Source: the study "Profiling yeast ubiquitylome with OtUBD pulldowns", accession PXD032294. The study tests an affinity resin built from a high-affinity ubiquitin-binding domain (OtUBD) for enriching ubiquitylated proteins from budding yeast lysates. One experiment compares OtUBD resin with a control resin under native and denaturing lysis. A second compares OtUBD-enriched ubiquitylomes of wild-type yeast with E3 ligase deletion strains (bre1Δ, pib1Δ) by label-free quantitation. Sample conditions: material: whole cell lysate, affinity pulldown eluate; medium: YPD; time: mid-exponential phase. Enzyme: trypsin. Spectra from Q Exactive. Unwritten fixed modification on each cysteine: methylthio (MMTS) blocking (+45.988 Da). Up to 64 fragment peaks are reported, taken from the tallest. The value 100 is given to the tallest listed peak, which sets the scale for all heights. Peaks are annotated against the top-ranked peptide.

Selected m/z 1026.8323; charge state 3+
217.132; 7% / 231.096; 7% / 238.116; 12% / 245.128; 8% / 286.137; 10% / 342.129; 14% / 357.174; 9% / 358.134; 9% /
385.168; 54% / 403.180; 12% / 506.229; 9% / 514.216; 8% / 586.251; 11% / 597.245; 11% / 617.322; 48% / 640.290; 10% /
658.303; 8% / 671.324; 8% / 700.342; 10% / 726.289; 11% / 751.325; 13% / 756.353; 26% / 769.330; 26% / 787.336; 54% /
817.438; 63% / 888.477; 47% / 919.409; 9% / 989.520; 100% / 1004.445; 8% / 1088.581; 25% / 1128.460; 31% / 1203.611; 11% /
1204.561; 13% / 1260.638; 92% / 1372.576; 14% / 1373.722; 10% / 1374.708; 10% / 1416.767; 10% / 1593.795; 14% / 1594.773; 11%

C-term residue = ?
Lysine, K.

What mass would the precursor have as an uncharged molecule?
Applying (m/z − 1.00728) × 3 yields 3077.475 Da.

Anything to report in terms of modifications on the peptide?
Negative.

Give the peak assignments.
y5+	617.322
y7+	817.438
y8+	888.477
y9+	989.520
y10+	1088.581
y11+	1203.611
y12+	1260.638
y13+	1373.722
y15+	1593.795
b4+	403.180
b7+	658.303
b8+	787.336
b11+	1128.460
b13+	1372.576
b4-H2O+	385.168
b7-H2O+	640.290
b8-H2O+	769.330
int. PF-CO	217.132
int. TE	231.096
int. PF	245.128
int. LGD	286.137
int. EPD	342.129
int. QDI	357.174
int. NQD	358.134
int. PDEPF	586.251
int. PSAEPD	597.245

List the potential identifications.
ATTEPSAEPDEPFIGYLGDVTASINQDIK [0.99]